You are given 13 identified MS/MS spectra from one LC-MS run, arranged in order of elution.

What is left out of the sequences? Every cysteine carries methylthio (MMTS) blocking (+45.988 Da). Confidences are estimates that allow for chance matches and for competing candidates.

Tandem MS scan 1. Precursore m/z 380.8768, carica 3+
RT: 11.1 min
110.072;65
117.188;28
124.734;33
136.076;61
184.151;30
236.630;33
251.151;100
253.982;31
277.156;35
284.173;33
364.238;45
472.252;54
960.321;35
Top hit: LHLYAATSHK - 0.90
Stretches of unproven order: L1-H2, Y4-A6, T7-S8, H9-K10
What each peak is: 110.07 immonium H, 136.08 immonium Y, 236.63 y(4)(2+), 251.15 b(2), 277.16 internal LY, 284.17 y(2), 364.24 b(3), 472.25 y(4)

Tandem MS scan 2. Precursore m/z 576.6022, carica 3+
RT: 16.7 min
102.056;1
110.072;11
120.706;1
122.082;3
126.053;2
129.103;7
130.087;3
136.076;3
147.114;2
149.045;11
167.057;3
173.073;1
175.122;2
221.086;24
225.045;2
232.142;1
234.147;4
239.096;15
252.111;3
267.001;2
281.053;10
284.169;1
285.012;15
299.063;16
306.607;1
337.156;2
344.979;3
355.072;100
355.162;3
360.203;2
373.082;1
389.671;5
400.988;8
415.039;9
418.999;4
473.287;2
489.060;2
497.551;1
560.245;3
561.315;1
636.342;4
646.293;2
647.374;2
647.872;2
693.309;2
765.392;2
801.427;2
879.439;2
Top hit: HQHIM(+15.99)DANEYIQGR - 0.90
Stretches of unproven order: H1-D6
What each peak is: 102.06 immonium E, 110.07 immonium H, 136.08 immonium Y, 175.12 y(1), 232.14 y(2), 360.20 y(3), 389.67 b(6)(2+), 473.29 y(4), 636.34 y(5), 765.39 y(6), 879.44 y(7)

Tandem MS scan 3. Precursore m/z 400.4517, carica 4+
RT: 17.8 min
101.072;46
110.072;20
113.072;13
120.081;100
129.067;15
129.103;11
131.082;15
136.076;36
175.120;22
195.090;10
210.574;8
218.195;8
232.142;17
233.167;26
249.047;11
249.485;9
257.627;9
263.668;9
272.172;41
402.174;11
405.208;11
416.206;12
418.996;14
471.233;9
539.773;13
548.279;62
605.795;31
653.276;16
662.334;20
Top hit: GAFIDHRPSMSQPR - 0.90
Stretches of unproven order: G1-A2, H6-Q12
What each peak is: 101.07 a(2), 110.07 immonium H, 120.08 immonium F, 129.07 b(2), 175.12 y(1), 272.17 y(2), 471.23 y(8)-NH3(2+), 539.77 y(9)-NH3(2+), 548.28 y(9)(2+), 605.80 y(10)(2+), 662.33 y(11)(2+)

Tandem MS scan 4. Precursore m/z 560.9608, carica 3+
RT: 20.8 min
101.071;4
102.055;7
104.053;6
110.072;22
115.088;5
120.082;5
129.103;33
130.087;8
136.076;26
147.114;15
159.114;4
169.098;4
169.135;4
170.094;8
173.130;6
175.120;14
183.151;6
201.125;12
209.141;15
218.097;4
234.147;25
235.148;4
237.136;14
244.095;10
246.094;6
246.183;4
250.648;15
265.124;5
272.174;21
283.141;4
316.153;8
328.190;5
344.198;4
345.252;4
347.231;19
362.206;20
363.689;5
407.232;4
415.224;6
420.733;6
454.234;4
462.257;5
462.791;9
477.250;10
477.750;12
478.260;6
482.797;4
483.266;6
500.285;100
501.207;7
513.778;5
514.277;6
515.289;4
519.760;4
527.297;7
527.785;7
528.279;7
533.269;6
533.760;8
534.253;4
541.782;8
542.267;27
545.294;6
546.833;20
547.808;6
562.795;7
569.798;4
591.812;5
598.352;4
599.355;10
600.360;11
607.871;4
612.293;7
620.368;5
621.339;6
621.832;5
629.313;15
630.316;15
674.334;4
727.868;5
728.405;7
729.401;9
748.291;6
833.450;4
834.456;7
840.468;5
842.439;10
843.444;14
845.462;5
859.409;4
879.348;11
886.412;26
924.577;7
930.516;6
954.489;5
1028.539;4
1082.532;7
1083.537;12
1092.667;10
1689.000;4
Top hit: KYEHAPLNEVPVER - 0.99
Stretches of unproven order: K1-A5, P11-E13
What each peak is: 102.06 immonium E, 110.07 immonium H, 136.08 immonium Y, 175.12 y(1), 250.65 y(4)(2+), 363.69 b(6)(2+), 454.23 internal PLNE, 477.25 b(8)(2+), 477.75 b(8)(2+) 13C, 478.26 y(8)(2+), 483.27 y(4)-NH3, 500.29 y(4), 541.78 b(9)(2+), 599.36 y(5), 612.29 b(5)-NH3, 621.83 y(11)-H2O(2+), 629.31 b(5), 728.41 y(6), 842.44 y(7), 1082.53 b(9)

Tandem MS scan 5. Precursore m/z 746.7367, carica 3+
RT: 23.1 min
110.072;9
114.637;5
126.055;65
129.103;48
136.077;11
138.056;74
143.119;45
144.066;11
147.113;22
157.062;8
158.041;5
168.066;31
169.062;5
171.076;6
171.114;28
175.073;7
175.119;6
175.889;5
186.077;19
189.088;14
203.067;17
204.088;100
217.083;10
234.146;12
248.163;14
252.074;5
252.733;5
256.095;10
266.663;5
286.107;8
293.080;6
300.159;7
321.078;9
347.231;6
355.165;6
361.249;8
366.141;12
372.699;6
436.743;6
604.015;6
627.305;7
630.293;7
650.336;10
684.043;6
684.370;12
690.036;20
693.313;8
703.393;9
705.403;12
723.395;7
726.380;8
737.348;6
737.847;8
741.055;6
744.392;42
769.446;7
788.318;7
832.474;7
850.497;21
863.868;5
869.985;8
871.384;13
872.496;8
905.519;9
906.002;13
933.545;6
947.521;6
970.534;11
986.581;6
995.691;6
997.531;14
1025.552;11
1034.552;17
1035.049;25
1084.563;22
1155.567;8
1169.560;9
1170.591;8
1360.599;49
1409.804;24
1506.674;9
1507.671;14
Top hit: AVEEANSKPVEVIKPNGLSEK - 0.90
Stretches of unproven order: A1-V2, N6-S7, P9-I13, P15-E20
What each peak is: 129.10 y(1)-H2O, 143.12 a(2), 147.11 y(1), 171.11 b(2), 300.16 b(3), 372.70 y(7)(2+), 436.74 y(8)(2+), 690.04 y(19)(3+), 705.40 y(13)(2+), 726.38 y(7)-H2O, 741.06 parent-NH3(3+), 744.39 y(7), 769.45 y(14)(2+), 869.99 y(16)(2+), 872.50 y(8), 905.52 y(17)(2+), 1025.55 y(19)-H2O(2+), 1034.55 y(19)(2+), 1035.05 y(19)(2+) 13C, 1409.80 y(13)

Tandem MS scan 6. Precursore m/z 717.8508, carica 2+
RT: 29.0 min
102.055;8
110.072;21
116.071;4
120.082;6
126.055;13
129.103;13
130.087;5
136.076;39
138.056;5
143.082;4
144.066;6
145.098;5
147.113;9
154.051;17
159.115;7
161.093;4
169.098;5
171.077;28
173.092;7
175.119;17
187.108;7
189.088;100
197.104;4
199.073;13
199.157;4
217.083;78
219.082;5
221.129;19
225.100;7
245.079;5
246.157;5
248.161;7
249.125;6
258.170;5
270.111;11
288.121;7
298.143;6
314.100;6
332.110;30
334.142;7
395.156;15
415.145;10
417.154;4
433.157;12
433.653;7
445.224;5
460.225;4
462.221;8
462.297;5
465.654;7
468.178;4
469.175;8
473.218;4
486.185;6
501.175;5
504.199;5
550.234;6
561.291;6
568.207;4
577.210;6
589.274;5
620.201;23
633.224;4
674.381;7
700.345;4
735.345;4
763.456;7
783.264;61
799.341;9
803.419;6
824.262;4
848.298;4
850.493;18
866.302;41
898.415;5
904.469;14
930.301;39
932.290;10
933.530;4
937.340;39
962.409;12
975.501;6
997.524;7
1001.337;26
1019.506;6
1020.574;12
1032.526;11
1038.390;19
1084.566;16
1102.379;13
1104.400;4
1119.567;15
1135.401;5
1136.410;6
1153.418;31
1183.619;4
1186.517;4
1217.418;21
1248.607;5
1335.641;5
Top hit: VSESGATELVDAEK - 0.90
Stretches of unproven order: D11-E13
What each peak is: 102.06 immonium E, 129.10 y(1)-H2O, 130.09 y(1)-NH3, 147.11 y(1), 159.12 a(2), 169.10 b(2)-H2O, 187.11 b(2), 298.14 b(3)-H2O, 462.22 y(4), 561.29 y(5), 674.38 y(6), 803.42 y(7), 904.47 y(8), 975.50 y(9), 1032.53 y(10), 1119.57 y(11), 1248.61 y(12), 1335.64 y(13)

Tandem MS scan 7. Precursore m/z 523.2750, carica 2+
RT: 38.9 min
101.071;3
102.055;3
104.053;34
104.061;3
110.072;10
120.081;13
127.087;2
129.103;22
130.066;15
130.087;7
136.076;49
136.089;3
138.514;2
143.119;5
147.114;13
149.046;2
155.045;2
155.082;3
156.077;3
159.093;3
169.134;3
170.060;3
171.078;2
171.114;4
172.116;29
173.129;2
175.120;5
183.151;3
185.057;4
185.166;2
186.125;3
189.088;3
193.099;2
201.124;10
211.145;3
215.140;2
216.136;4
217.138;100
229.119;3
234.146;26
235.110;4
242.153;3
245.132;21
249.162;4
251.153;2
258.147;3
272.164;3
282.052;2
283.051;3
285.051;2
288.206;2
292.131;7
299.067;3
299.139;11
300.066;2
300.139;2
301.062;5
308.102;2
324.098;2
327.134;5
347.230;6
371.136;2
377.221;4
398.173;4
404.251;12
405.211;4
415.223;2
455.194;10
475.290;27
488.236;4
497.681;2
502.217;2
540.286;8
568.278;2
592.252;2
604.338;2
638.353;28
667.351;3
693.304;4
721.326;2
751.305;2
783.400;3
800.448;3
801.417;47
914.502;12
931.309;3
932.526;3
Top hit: MLYYAGISK - 0.99
Stretches of unproven order: none
What each peak is: 104.05 immonium M, 129.10 y(1)-H2O, 130.09 y(1)-NH3, 136.08 immonium Y, 143.12 internal GI-CO, 147.11 y(1), 171.11 internal GI, 173.13 internal IS-CO, 201.12 internal IS, 216.14 y(2)-H2O, 217.14 a(2), 234.15 y(2), 235.11 internal YA, 242.15 internal AGI, 245.13 b(2), 258.15 internal GIS, 292.13 internal YAG, 299.14 internal YY-CO, 327.13 internal YY, 347.23 y(3), 398.17 internal YYA, 404.25 y(4), 455.19 internal YYAG, 475.29 y(5), 638.35 y(6), 783.40 y(7)-H2O, 801.42 y(7), 914.50 y(8)

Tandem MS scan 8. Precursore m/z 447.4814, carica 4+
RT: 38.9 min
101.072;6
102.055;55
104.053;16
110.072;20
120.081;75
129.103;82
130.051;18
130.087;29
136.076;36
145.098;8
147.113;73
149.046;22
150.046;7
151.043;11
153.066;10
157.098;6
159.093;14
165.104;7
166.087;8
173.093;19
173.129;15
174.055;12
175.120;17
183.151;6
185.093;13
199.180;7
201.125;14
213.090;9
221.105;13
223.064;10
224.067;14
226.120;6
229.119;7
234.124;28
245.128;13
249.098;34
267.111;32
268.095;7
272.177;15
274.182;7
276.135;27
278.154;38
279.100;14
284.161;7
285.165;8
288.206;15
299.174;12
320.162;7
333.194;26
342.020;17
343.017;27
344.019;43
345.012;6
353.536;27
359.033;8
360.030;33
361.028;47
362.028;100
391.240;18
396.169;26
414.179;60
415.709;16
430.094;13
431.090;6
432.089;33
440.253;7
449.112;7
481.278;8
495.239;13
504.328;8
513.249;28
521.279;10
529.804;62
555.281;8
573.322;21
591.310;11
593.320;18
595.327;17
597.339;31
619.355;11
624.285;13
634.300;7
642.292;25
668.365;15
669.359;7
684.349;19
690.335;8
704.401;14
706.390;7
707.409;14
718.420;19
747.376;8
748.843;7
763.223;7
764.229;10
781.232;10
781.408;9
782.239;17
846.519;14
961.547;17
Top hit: EHFVESPDKVDLIMK - 0.99
Stretches of unproven order: E1-H2
What each peak is: 102.06 a(1), 104.05 immonium M, 110.07 immonium H, 120.08 immonium F, 129.10 y(1)-H2O, 130.09 y(1)-NH3, 147.11 y(1), 249.10 b(2)-H2O, 267.11 b(2), 278.15 y(2), 353.54 y(9)(3+), 391.24 y(3), 396.17 b(3)-H2O, 414.18 b(3), 440.25 internal PDKV, 481.28 y(8)(2+), 495.24 b(4)-H2O, 504.33 y(4), 513.25 b(4), 529.80 y(9)(2+), 555.28 internal PDKVD, 573.32 y(10)(2+), 619.36 y(5), 624.29 b(5)-H2O, 642.29 b(5), 668.37 internal PDKVDL, 690.34 b(12)-NH3(2+), 718.42 y(6), 846.52 y(7), 961.55 y(8)

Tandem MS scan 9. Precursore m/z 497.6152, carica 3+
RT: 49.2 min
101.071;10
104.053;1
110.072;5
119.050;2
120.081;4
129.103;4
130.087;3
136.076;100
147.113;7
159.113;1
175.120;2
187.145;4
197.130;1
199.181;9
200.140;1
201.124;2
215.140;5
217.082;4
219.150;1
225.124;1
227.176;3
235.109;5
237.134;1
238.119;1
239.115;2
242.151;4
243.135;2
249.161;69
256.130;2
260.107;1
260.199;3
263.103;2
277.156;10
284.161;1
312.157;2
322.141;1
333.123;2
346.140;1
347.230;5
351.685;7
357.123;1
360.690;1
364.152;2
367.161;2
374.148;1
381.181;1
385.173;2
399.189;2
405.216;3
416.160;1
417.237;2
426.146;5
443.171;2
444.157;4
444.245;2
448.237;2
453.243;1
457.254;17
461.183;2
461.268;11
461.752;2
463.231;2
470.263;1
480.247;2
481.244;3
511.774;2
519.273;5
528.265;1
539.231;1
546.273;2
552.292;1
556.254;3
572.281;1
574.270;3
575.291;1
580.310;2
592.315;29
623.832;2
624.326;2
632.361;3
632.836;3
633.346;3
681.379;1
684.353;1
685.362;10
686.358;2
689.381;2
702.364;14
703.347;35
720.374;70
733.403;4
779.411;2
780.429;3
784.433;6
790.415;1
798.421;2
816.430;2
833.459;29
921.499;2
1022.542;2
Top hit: LLEITHVIDPNAR - 0.90
Stretches of unproven order: E3-I4, P10-A12
What each peak is: 110.07 immonium H, 175.12 y(1), 199.18 a(2), 227.18 b(2), 457.25 y(4), 511.77 y(9)(2+), 572.28 y(5), 623.83 y(11)-H2O(2+), 624.33 y(11)-NH3(2+), 632.84 y(11)(2+), 685.36 y(6), 689.38 y(12)(2+), 784.43 y(7), 921.50 y(8), 1022.54 y(9)

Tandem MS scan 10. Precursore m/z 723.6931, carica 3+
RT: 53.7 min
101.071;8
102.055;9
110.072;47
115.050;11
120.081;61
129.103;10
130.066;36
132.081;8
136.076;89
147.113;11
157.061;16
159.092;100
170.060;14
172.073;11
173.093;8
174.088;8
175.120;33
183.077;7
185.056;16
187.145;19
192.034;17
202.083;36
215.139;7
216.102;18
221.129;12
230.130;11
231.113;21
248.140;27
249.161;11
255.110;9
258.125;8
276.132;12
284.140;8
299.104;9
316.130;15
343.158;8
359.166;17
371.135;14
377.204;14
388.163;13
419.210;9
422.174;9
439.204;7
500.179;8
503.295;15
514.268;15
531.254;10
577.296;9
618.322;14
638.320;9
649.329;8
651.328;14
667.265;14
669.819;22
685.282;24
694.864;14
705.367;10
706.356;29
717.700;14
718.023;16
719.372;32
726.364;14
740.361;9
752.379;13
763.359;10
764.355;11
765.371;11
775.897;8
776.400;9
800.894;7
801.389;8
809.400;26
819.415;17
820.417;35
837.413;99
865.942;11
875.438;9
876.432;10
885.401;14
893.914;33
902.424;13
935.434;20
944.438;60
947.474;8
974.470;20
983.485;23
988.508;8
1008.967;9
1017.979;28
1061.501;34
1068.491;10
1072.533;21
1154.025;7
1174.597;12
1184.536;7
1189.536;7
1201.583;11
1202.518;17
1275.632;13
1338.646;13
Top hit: QFYINDLTISHPYATTER - 0.99
Stretches of unproven order: Q1-F2, A14-E17
What each peak is: 101.07 a(1), 102.06 immonium E, 110.07 immonium H, 120.08 immonium F, 136.08 immonium Y, 175.12 y(1), 248.14 a(2), 258.13 b(2)-H2O, 276.13 b(2), 419.21 y(7)(2+), 422.17 b(3)-NH3, 439.20 b(3), 531.25 y(9)(2+), 577.30 y(5), 638.32 y(11)(2+), 694.86 y(12)(2+), 706.36 b(12)-H2O(2+), 718.02 parent-NH3(3+), 740.36 y(6), 752.38 y(13)(2+), 800.89 y(14)-NH3(2+), 801.39 y(14)-NH3(2+) 13C, 809.40 y(14)(2+), 837.41 y(7), 865.94 y(15)(2+), 876.43 b(7)-H2O, 947.47 y(16)(2+), 974.47 y(8), 1061.50 y(9), 1174.60 y(10), 1275.63 y(11)

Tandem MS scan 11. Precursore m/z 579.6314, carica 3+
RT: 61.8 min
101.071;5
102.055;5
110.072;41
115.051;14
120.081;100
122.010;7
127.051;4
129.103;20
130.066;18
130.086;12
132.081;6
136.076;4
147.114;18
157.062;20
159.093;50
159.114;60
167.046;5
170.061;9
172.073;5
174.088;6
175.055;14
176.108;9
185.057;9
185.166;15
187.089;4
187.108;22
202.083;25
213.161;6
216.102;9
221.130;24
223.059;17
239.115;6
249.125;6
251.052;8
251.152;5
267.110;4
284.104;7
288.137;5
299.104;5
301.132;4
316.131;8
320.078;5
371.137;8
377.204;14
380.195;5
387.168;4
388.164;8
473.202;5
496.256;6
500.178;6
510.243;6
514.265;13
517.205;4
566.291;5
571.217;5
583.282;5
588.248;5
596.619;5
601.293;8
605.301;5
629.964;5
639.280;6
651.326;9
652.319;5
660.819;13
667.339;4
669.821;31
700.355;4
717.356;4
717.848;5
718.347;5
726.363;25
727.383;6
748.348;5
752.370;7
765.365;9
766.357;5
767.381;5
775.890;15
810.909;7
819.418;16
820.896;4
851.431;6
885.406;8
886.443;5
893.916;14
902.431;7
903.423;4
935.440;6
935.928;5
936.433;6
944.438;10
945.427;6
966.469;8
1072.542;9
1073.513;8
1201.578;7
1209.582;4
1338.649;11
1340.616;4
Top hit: SVVIEDKDVIETCLK - 0.99
Stretches of unproven order: S1-V2, D6-K7, T12-L14
What each peak is: 102.06 immonium E, 129.10 y(1)-H2O, 130.09 y(1)-NH3, 147.11 y(1), 159.11 a(2), 187.11 b(2), 377.20 b(7)-H2O(2+), 510.24 y(4), 605.30 y(10)(2+), 639.28 y(5), 660.82 y(11)-H2O(2+), 669.82 y(11)(2+), 717.36 y(12)-H2O(2+), 717.85 y(12)-NH3(2+), 718.35 y(12)-NH3(2+) 13C, 726.36 y(12)(2+), 752.37 y(6), 767.38 y(13)-NH3(2+), 775.89 y(13)(2+), 851.43 y(7), 886.44 b(8), 966.47 y(8), 1209.58 y(10), 1338.65 y(11)

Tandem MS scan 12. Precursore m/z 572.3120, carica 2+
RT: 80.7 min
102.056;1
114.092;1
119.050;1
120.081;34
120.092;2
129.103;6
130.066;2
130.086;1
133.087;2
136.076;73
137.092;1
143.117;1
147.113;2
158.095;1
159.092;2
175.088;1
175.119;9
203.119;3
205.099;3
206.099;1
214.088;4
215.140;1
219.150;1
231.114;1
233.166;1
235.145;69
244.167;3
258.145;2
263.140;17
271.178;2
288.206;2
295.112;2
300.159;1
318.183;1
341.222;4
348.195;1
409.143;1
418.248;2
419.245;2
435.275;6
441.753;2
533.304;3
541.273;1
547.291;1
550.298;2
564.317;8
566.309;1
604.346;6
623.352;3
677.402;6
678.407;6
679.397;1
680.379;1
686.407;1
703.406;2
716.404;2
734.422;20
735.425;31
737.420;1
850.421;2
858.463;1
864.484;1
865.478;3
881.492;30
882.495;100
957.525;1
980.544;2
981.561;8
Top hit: YVFGLEFLR - 0.99
Stretches of unproven order: Y1-V2
What each peak is: 102.06 immonium E, 120.08 immonium F, 136.08 immonium Y, 158.10 y(1)-NH3, 175.12 y(1), 205.10 internal FG, 235.15 a(2), 263.14 b(2), 271.18 y(2)-NH3, 288.21 y(2), 300.16 internal GLE, 318.18 internal FGL, 418.25 y(3)-NH3, 435.28 y(3), 547.29 y(4)-NH3, 564.32 y(4), 677.40 y(5), 716.40 y(6)-H2O, 734.42 y(6), 881.49 y(7)

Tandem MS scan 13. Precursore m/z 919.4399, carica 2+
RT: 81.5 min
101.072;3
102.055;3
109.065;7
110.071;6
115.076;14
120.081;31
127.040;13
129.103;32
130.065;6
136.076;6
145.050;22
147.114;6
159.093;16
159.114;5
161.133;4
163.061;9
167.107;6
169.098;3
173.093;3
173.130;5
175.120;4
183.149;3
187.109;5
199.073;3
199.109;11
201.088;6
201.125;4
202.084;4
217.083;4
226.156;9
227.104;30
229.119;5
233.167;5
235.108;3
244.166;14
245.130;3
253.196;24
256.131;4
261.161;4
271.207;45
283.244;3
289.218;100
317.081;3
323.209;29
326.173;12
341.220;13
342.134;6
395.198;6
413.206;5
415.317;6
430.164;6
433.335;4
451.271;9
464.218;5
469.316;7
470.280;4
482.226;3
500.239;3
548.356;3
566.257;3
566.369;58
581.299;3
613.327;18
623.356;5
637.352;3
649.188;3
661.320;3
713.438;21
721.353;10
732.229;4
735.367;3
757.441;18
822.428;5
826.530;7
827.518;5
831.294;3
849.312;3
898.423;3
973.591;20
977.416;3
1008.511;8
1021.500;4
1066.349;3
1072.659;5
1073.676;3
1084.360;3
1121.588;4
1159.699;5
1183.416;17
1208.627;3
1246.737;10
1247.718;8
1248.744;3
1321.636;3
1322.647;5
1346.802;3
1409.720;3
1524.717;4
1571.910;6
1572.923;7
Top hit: AELDSNSLWNAYWLR - 0.90
Stretches of unproven order: A1-E2, N10-A11, Y12-L14
What each peak is: 102.06 immonium E, 136.08 immonium Y, 159.09 immonium W, 173.09 a(2), 175.12 y(1), 201.09 b(2), 637.35 y(4), 822.43 y(6), 1008.51 y(7), 1121.59 y(8), 1208.63 y(9), 1322.65 y(10), 1409.72 y(11), 1524.72 y(12)

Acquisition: The material is from Saccharomyces cerevisiae. The protease here was trypsin.